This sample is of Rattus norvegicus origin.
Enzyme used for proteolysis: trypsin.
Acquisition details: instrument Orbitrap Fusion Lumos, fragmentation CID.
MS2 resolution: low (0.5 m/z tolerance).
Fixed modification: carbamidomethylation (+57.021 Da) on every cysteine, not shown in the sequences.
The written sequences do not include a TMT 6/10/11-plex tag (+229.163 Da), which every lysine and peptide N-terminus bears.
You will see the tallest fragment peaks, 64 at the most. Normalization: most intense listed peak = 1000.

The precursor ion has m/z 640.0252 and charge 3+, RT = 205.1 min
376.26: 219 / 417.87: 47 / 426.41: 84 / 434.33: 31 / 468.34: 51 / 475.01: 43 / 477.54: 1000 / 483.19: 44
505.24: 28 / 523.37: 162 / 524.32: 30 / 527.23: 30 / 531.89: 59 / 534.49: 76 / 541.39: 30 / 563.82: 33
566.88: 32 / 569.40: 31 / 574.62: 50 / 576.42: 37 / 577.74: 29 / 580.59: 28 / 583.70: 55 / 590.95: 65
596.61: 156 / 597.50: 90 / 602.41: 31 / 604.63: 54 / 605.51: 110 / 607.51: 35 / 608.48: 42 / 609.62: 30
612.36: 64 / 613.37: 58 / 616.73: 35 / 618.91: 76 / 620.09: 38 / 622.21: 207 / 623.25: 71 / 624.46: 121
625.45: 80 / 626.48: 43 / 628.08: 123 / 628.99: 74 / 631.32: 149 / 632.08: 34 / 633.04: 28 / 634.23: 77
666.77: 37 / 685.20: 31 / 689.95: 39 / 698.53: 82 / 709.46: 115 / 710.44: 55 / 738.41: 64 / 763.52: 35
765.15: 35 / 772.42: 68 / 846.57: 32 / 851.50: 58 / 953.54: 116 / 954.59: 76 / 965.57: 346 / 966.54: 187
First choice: SPPLNLNPM[Oxidation]WFK
Confidence: very high
PTMs: oxidation on M9
Chemical formula: C85[13C]8H142N18[15N]2O21S
Monoisotopic mass: 1917.0588 Da
Error: -2.6 ppm
Bond coverage: 7 of 11
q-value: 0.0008
Precursor neutral mass: 1917.054 Da
Termini: one end was not made by the enzyme
Order taken from the database: S1-L4, P8-M9
Peak annotations:
477.54  y5++
965.57  b7
376.26  y1
966.54  b7 M+1
523.37  y2
624.46  b4
953.54  y5
709.46  y3
605.51  b9++
426.41  b6++
698.53  b10++
954.59  y5 M+1
738.41  b5
851.50  b6
524.32  y2 M+1